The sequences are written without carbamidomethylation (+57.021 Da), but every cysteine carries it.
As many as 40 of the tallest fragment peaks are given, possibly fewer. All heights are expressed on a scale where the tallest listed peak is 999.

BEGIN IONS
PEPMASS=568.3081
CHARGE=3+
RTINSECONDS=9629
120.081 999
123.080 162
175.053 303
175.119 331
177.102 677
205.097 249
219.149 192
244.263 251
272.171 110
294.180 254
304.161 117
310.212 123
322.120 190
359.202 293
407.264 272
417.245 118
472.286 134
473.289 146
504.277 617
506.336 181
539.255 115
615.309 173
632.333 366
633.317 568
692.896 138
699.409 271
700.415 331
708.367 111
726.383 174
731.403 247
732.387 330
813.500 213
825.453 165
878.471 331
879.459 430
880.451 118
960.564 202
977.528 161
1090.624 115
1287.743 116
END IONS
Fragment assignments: 120.08 Imm-F, 177.10 a2, 504.28 y4, 632.33 y5, 175.12 y1, 878.47 y7, 407.26 PPVL internal, 294.18 PPV internal, 205.10 b2, 731.40 y6, 506.34 PPVLV internal, 726.38 b7, 615.31 y5-NH3, 825.45 b8, 310.21 PVL internal, 417.25 y3, 304.16 y2, 1090.62 y9, 708.37 b7-H2O
ID: GFN(deam)PPVLVFVQSIER
Confidence: 99%
Mods: deamidation on N3
Chemical formula: C80H123N19O22
Intensity explained: 54%
Cleavages seen: 10 of 14
Protein match: Probable ATP-dependent RNA helicase DDX52 (DDX52, Q9Y2R4)
Protein's organism: Homo sapiens
Precursor neutral mass: 1701.902 Da
Order not fixed by the main ion series: G1-F2, N3-V6

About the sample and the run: Source species: Homo sapiens. Sample conditions: run type: fraction series; strain: HEK293; material: cells; dose: 1 mg peptide; fraction: 04. The peptides come from proteins digested with trypsin. These are HCD spectra.